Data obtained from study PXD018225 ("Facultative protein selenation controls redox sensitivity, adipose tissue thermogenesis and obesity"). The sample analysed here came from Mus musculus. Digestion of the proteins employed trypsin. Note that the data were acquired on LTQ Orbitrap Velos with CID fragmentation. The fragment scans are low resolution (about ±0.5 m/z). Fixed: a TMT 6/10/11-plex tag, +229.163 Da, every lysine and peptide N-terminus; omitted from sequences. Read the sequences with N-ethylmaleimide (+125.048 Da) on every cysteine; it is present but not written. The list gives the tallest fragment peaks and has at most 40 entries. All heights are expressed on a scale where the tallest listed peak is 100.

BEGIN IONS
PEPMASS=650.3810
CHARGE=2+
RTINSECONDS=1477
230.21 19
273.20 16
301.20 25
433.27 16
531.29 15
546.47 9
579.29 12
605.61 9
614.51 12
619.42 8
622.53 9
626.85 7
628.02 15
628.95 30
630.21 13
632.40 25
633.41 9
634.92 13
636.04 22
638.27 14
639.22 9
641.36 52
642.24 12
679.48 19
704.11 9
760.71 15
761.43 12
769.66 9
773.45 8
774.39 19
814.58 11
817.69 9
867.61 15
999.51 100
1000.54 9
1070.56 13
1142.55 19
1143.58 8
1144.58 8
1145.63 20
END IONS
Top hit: APQCLGK
How sure: fairly confident
Also possible: none
Chemical formula: C52[13C]8H100N12[15N]2O15S
Monoisotopic mass: 1298.7422 Da
Precursor mass error: +4.0 ppm
Intensity explained: 36%
Backbone bonds with an ion: 4 of 6
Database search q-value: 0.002
From protein: Heterogeneous nuclear ribonucleoprotein U (Hnrnpu, Q8VEK3)
Position in protein: 535-541
Taxon: Mus musculus
Observed mass: 1298.747 Da
What each peak is: 273.20: a1; 301.20: b1; 433.27: y2; 546.47: y3; 641.36: p-H2O 2+; 774.39: y4; 999.51: y6; 1000.54: y6 isotope